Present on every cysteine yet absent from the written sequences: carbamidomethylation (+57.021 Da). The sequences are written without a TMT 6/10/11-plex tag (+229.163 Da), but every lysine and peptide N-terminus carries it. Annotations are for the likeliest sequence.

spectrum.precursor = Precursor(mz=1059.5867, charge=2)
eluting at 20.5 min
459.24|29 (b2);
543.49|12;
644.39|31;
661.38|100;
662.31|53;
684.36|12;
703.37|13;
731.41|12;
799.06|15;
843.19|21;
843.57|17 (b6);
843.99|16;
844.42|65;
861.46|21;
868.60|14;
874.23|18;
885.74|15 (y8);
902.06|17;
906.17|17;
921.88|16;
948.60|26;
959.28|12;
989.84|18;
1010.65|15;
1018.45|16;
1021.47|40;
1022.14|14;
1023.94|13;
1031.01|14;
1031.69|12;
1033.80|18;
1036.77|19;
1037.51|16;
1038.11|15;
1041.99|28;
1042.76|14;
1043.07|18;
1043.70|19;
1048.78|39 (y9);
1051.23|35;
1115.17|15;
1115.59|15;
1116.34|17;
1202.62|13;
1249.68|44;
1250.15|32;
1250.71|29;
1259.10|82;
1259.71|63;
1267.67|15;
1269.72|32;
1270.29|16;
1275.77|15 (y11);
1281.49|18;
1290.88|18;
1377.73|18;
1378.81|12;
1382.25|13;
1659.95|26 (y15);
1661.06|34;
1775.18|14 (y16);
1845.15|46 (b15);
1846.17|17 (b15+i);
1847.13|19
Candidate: NDGTILNLYNGLVLDVR
Confidence in the match: toss-up

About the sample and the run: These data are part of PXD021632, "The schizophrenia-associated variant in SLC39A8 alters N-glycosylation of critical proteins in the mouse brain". Experimental condition: organism: Mus musculus; material: cerebral cortex; time: adult; extract: N-glycopeptides (HILIC and multi-lectin enrichment, PNGase F deglycosylated); fraction: 12. Cleaved with trypsin. Spectra from Orbitrap Fusion Lumos, fragmentation method CID. The fragment scans are low resolution (about ±0.5 m/z).